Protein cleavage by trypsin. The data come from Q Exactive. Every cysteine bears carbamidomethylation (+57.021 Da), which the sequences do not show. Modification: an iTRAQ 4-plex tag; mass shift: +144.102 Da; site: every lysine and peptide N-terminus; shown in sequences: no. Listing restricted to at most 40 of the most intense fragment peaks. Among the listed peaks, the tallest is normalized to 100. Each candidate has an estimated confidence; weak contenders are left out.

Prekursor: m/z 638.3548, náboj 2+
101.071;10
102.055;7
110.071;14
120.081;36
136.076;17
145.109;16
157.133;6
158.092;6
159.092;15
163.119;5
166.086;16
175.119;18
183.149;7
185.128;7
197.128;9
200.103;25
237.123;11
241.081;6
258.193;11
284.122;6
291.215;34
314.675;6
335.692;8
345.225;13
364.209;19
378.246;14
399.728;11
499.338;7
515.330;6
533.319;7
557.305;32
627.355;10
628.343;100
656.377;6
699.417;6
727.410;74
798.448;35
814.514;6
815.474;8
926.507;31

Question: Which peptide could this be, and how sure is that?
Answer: LSPDAVAQLAF, probability 0.99

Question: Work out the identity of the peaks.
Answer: 166.09 -> y1 | 237.12 -> y2 | 258.19 -> b1 | 345.23 -> b2 | 557.31 -> b4 | 628.34 -> b5 | 727.41 -> b6 | 798.45 -> b7 | 926.51 -> b8 | 699.42 -> a6 | 157.13 -> internal LA-CO | 185.13 -> internal LA | 200.10 -> internal AQ | 284.12 -> internal PDA | 101.07 -> imm(Q) | 120.08 -> imm(F) | 145.11 -> cleaved tag